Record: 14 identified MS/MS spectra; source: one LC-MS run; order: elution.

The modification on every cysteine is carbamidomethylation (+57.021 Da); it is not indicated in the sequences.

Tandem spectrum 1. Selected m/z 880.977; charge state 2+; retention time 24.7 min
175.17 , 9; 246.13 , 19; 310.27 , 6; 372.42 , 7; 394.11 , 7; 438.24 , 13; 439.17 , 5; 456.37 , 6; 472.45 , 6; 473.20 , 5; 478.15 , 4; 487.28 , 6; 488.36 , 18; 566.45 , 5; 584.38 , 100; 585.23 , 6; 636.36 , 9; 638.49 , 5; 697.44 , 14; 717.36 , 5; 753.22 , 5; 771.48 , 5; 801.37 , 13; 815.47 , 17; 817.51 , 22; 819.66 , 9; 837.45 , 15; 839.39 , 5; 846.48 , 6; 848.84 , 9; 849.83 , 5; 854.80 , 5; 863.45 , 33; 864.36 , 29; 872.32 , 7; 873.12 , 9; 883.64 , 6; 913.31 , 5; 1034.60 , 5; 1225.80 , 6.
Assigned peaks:
y4 472.45
y10 1034.60
y7-H2O 697.44
y15-H2O²⁺ 815.47
b12-H2O²⁺ 636.36
Interpretation: IKDKLEAM(ox)TTAAPVEK 0.90
Mods: oxidation on M8
Explained intensity: 11%
Cleavages seen: 2 of 15

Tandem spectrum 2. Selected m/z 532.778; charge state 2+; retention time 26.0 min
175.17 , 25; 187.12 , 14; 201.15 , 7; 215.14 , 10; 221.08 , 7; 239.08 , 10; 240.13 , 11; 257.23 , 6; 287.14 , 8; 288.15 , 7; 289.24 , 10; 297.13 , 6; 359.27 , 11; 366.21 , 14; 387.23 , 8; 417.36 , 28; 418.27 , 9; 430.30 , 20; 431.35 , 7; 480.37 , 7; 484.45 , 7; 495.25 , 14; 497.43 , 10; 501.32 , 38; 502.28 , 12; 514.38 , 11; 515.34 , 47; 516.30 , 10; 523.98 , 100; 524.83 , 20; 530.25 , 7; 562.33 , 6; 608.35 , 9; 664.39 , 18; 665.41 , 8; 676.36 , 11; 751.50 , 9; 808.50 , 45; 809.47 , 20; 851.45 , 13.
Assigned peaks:
y1 +R 175.17
y3 +AI 359.27
y4 +A 430.30
y5 +A 501.32
y6 +Y 664.39
y7 +S 751.50
y8 +G 808.50
b2 +QQ 257.23
y5-NH3 484.45
b2-H2O 239.08
b2-NH3 240.13
b3-NH3 297.13
precursor-H2O²⁺ 523.98
y4 isotope 431.35
y5 isotope 502.28
y6 isotope 665.41
y8 isotope 809.47
Interpretation: QQGSYAAAIR 0.99
Mods: none
Explained intensity: 55%
Cleavages seen: 7 of 9

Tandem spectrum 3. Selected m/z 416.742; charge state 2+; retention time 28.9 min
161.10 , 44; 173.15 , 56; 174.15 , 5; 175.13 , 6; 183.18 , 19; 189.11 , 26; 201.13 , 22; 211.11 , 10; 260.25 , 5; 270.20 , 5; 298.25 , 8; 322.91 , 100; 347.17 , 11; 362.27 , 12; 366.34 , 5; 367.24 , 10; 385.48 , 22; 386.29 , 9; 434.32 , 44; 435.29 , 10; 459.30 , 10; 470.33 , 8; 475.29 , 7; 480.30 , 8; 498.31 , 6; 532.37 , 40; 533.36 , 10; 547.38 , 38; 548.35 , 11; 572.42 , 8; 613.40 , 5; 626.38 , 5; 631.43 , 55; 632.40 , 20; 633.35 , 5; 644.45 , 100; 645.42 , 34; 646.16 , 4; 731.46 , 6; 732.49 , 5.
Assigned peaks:
y2 +LK 260.25
y3 +S 347.17
y4 +S 434.32
y5 +L 547.38
y6 +P 644.45
y6²⁺ 322.91
y7 +S 731.46
y7²⁺ 366.34
b2 +TS 189.11
y6-H2O 626.38
a2 161.10
y4 isotope 435.29
y5 isotope 548.35
y6 isotope 645.42
Interpretation: TSPLSSLK 0.99
Mods: none
Explained intensity: 54%
Cleavages seen: 6 of 7

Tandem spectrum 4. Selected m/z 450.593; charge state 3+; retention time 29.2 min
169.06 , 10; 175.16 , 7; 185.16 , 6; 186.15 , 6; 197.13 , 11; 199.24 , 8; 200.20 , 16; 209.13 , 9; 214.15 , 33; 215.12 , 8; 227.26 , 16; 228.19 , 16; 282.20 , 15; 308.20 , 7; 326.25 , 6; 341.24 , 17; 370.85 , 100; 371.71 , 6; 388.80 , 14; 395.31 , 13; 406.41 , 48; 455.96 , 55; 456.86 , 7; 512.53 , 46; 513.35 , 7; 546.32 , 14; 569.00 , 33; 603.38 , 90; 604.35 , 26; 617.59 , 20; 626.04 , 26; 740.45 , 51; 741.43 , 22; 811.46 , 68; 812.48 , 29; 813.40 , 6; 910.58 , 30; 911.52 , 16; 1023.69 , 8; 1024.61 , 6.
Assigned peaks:
y1 +R 175.16
y5 546.32
y6 +G 603.38
y7 +H 740.45
y7²⁺ 370.85
y8 +A 811.46
y8²⁺ 406.41
y9 +V 910.58
y9²⁺ 455.96
y10 +L 1023.69
y10²⁺ 512.53
y11²⁺ +L 569.00
y12²⁺ +N 626.04
b2 +VN 214.15
b2-NH3 197.13
y6 isotope 604.35
y7 isotope 741.43
y8 isotope 812.48
y9 isotope 911.52
y10 isotope 1024.61
Interpretation: VNLLVAHGGSNIR 0.99
Mods: none
Explained intensity: 77%
Cleavages seen: 9 of 12

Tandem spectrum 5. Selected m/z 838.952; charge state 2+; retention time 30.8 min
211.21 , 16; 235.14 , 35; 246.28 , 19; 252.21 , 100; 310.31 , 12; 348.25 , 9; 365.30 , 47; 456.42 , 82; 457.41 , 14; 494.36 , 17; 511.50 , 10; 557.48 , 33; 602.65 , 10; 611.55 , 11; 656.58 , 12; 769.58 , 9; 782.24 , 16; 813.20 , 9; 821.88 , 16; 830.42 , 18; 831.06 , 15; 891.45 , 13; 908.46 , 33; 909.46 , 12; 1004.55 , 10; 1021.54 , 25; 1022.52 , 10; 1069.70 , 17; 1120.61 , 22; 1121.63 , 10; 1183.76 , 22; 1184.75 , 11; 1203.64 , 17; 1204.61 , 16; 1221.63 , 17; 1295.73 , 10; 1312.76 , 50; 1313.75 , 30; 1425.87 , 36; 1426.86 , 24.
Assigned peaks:
y2 +VK 246.28
y4 +PL 456.42
y5 +T 557.48
y6 +V 656.58
y7 +I 769.58
y10 +GQD 1069.70
y11 +N 1183.76
y12 +E 1312.76
y13 +I 1425.87
y14²⁺ +H 782.24
b2 +NH 252.21
b3 +I 365.30
b4 +E 494.36
b8 908.46
b9 +I 1021.54
b9²⁺ 511.50
b10 +V 1120.61
b11 +T 1221.63
b11²⁺ 611.55
y12-NH3 1295.73
b2-NH3 235.14
b3-NH3 348.25
b8-NH3 891.45
b9-NH3 1004.55
b11-H2O 1203.64
y4 isotope 457.41
b8 isotope 909.46
b9 isotope 1022.52
b10 isotope 1121.63
y11 isotope 1184.75
y12 isotope 1313.75
y13 isotope 1426.86
Interpretation: NHIENGQDIVTPLVK 0.99
Mods: none
Explained intensity: 88%
Cleavages seen: 10 of 14

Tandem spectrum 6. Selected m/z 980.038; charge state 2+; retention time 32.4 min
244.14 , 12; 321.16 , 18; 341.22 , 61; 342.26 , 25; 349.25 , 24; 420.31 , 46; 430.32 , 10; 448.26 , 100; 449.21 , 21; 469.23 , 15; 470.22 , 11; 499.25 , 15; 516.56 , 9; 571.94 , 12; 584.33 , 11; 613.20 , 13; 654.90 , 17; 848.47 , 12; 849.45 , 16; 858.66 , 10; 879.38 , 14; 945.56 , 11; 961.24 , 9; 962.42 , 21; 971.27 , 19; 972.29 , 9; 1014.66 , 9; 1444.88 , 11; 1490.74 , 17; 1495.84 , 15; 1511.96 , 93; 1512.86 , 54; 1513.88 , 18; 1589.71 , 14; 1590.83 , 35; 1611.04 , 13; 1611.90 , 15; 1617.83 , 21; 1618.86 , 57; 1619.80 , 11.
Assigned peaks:
y4 516.56
y8 945.56
y13 1511.96
y14 +V 1611.04
b4 349.25
b5 +V 448.26
b10 1014.66
b11²⁺ +Q 571.94
b5-H2O 430.32
a4 321.16
a5 420.31
precursor-H2O²⁺ 971.27
b5 isotope 449.21
y13 isotope 1512.86
y14 isotope 1611.90
Interpretation: GPGHVPLDQIQTTVQLQK 0.90
Mods: none
Explained intensity: 49%
Cleavages seen: 5 of 17

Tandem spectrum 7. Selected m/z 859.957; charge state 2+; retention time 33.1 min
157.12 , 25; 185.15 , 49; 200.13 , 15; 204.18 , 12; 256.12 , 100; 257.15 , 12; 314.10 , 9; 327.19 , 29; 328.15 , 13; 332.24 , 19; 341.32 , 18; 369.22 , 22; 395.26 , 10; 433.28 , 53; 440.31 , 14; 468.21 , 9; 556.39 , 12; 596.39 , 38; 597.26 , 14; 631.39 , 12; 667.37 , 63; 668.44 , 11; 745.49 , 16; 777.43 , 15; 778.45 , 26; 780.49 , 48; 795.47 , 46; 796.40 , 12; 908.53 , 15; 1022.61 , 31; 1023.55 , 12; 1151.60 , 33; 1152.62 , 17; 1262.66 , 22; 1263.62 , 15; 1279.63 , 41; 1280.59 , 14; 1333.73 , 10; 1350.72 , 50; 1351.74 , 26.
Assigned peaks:
y2 +GK 204.18
y3 +Q 332.24
y4 +T 433.28
y5 +Y 596.39
y6 +A 667.37
y7 +Q 795.47
y8 +I 908.53
y9 +N 1022.61
y10 +E 1151.60
y11 +Q 1279.63
y12 +A 1350.72
b2 +AI 185.15
b3 +A 256.12
b4 +L 369.22
b5 +A 440.31
y7-H2O 777.43
y7-NH3 778.45
y11-NH3 1262.66
y11-H2O²⁺ 631.39
y12-NH3 1333.73
a2 157.12
a4 341.32
y5 isotope 597.26
y6 isotope 668.44
y7 isotope 796.40
y9 isotope 1023.55
y10 isotope 1152.62
y11-NH3 isotope 1263.62
y11 isotope 1280.59
y12 isotope 1351.74
Interpretation: AIALAQENIQAYTQGK 0.99
Mods: none
Explained intensity: 83%
Cleavages seen: 13 of 15

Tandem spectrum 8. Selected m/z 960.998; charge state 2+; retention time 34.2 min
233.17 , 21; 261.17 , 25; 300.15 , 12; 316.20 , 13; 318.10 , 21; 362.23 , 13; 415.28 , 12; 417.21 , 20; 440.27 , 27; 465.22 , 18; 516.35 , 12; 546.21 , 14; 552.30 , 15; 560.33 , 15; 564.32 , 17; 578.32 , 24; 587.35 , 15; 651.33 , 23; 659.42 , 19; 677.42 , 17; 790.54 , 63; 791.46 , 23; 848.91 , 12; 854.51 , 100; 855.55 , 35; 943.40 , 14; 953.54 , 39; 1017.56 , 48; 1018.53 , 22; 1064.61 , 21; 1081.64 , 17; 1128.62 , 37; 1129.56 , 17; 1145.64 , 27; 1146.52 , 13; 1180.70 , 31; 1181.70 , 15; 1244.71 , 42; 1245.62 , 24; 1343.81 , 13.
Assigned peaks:
y4 440.27
y8 854.51
y9 +Y 1017.56
y10 +Q 1145.64
y11 +V 1244.71
y12 +V 1343.81
b2 +IF 261.17
b3 +T 362.23
b5 +TD 578.32
b6 +V 677.42
y10-NH3 1128.62
b5-H2O 560.33
b6-H2O 659.42
a2 233.17
y8 isotope 855.55
y9 isotope 1018.53
y10-NH3 isotope 1129.56
y10 isotope 1146.52
y11 isotope 1245.62
Interpretation: IFTTDVVQYPGM(ox)IHVGK 0.98
Mods: oxidation on M12
Explained intensity: 56%
Cleavages seen: 8 of 16

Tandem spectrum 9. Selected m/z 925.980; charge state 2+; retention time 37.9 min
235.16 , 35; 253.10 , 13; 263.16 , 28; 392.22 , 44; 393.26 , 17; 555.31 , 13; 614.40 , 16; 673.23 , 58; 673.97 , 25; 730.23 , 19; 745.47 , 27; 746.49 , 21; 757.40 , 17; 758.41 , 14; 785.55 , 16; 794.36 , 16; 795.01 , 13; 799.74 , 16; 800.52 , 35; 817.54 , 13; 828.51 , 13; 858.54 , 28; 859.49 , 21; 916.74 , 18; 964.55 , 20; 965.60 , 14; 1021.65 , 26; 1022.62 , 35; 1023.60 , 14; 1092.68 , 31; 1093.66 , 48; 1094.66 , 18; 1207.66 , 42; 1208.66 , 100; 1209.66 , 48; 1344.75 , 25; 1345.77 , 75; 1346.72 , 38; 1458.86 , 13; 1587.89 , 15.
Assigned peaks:
y3 +FAR 393.26
y9 1022.62
y10 +A 1093.66
y12²⁺ +RP 673.97
y14²⁺ +EL 795.01
b2 +DF 263.16
b3 +E 392.22
b6 +LRP 758.41
b13 1458.86
b14-H2O 1587.89
a2 235.16
b13²⁺ or y13²⁺ 730.23
y9 isotope 1023.60
y10 isotope 1094.66
Interpretation: DFELRPASSADLRFAR 0.90
Mods: none
Explained intensity: 31%
Cleavages seen: 6 of 15

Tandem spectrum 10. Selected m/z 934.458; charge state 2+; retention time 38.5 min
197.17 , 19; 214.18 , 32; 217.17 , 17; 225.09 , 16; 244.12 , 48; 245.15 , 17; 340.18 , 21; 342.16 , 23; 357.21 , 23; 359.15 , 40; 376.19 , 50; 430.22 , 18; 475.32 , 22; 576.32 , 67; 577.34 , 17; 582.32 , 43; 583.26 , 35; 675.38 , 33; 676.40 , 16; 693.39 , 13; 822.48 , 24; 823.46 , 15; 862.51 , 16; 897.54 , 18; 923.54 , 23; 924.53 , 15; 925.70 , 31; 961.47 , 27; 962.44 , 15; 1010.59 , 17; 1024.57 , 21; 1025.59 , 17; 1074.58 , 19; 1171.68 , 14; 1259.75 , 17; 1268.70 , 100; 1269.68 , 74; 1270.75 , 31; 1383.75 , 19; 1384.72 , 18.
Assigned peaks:
y3 +NDK 376.19
y4 +V 475.32
y5 +T 576.32
y6 +V 675.38
y7 +F 822.48
y8 +T 923.54
y9 +T 1024.57
y10 +F 1171.68
y11 +P 1268.70
y12 +D 1383.75
b3 +QLD 357.21
y2-H2O 244.12
y3-NH3 359.15
b2-NH3 225.09
b3-NH3 340.18
b5-H2O 582.32
a2 214.18
precursor-H2O²⁺ 925.70
y5 isotope 577.34
y6 isotope 676.40
y7 isotope 823.46
y8 isotope 924.53
y9 isotope 1025.59
y11 isotope 1269.68
y12 isotope 1384.72
Interpretation: QLDQDPFTTFVTVNDK 0.99
Mods: none
Explained intensity: 72%
Cleavages seen: 11 of 15

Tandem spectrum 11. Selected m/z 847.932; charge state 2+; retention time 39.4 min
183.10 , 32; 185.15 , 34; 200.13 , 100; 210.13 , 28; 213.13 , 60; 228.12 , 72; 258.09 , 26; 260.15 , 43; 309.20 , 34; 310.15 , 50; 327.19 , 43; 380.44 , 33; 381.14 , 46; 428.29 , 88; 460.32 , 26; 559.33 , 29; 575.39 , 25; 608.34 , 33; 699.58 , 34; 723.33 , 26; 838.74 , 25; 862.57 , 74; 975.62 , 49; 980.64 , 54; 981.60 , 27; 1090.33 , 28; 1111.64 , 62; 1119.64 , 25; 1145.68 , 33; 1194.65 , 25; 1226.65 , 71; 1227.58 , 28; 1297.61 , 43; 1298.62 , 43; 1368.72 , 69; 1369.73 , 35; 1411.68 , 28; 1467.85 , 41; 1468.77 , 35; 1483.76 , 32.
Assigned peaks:
y2 +LK 260.15
y5 +AMI 575.39
y9 980.64
y10 +M 1111.64
y11 +D 1226.65
y12 +A 1297.61
y13 +A 1368.72
y14 +V 1467.85
b2 +QV 228.12
b3 +V 327.19
b2-H2O 210.13
b3-H2O 309.20
b3-NH3 310.15
a2 200.13
precursor-H2O²⁺ 838.74
y9 isotope 981.60
y11 isotope 1227.58
y12 isotope 1298.62
y13 isotope 1369.73
y14 isotope 1468.77
Interpretation: QVVAADMGSNFAMILK 0.99
Mods: none
Explained intensity: 55%
Cleavages seen: 8 of 15

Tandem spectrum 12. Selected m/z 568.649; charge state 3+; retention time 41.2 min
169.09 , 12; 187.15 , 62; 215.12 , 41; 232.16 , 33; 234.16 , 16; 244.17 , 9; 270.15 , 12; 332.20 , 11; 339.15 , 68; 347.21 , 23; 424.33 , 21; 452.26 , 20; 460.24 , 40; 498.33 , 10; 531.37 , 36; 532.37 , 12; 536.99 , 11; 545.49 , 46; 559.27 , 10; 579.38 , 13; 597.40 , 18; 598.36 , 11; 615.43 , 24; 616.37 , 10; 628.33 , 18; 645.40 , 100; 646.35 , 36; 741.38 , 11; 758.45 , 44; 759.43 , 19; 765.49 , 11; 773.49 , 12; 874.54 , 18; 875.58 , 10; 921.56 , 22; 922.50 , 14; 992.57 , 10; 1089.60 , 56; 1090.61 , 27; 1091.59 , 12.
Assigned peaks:
y2 +GR 232.16
y3 +D 347.21
y4 +L 460.24
y5 +A 531.37
y6 +N 645.40
y7 +L 758.45
y8 +Y 921.56
y9 +A 992.57
y10 +P 1089.60
y10²⁺ 545.49
b2 +TL 215.12
b6 615.43
y6-NH3 628.33
y7-NH3 741.38
y8-H2O²⁺ 452.26
b6-H2O 597.40
a2 187.15
b15²⁺ or b8-H2O 765.49
y5 isotope 532.37
b6 isotope 616.37
y6 isotope 646.35
y7 isotope 759.43
y8 isotope 922.50
y10 isotope 1090.61
Interpretation: TLVSTLPAYLNALDGR 0.99
Mods: none
Explained intensity: 74%
Cleavages seen: 10 of 15

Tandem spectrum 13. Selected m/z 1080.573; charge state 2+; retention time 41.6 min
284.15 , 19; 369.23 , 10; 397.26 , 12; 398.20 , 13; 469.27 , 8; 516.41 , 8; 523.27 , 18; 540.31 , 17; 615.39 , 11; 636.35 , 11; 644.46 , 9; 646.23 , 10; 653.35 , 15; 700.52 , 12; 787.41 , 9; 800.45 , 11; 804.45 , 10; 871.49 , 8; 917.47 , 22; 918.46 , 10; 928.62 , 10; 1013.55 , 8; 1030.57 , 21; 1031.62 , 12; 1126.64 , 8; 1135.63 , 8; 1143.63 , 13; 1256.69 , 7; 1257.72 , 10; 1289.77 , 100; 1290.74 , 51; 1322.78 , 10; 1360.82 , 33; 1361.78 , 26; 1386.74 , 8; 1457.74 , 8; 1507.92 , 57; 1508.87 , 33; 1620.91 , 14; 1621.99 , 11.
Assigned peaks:
y6 644.46
y10 1135.63
y12 +PG 1289.77
y13 +A 1360.82
y14 +F 1507.92
y15 +I 1620.91
b5 469.27
b6 +A 540.31
b7 +I 653.35
b8 +F 800.45
b9 +A 871.49
b6-NH3 523.27
b7-NH3 636.35
y12 isotope 1290.74
y13 isotope 1361.78
y14 isotope 1508.87
y15 isotope 1621.99
Interpretation: AANPDAIFAPGNFTESALIIK 0.90
Mods: none
Explained intensity: 62%
Cleavages seen: 7 of 20

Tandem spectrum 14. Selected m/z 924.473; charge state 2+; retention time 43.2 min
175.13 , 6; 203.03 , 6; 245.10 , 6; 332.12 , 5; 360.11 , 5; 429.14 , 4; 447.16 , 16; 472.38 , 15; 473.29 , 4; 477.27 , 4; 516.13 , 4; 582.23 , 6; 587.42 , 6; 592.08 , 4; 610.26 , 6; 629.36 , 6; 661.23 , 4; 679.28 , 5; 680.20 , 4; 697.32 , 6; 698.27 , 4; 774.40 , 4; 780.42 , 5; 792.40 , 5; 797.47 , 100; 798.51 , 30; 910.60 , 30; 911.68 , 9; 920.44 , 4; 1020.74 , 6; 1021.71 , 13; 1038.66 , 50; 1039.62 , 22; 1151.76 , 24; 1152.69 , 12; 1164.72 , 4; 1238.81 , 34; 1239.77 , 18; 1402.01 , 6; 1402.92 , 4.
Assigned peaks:
y4 472.38
y5 +D 587.42
y7 +PL 797.47
y8 +I 910.60
y9 +Q 1038.66
y10 +I 1151.76
y11 +S 1238.81
b2 +SD 203.03
b3 +E 332.12
b4 +D 447.16
b5 +Y 610.26
b6 +S 697.32
y7-NH3 780.42
y9-H2O 1020.74
y9-NH3 1021.71
b4-H2O 429.14
b5-H2O 592.08
b6-H2O 679.28
b7-H2O 792.40
b8-H2O 920.44
a5 582.23
y4 isotope 473.29
y7 isotope 798.51
y8 isotope 911.68
y9 isotope 1039.62
y10 isotope 1152.69
y11 isotope 1239.77
Interpretation: SDEDYSIQIPLDLLAR 0.99
Mods: none
Explained intensity: 88%
Cleavages seen: 10 of 15

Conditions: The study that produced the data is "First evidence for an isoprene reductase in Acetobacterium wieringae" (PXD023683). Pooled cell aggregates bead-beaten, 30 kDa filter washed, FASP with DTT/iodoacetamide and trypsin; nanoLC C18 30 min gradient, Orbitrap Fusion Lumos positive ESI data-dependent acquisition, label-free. Sample details: organism: enrichment culture (Acetobacterium wieringae and Comamonas sp.); material: cells; medium: H2/bicarbonate minimal medium; treatment: isoprene; time: 10 days. Enzyme: trypsin. The mass spectrometer used was Orbitrap Fusion Lumos, with HCD as the fragmentation method. Fragments were measured at unit resolution, so match them within 0.5 m/z.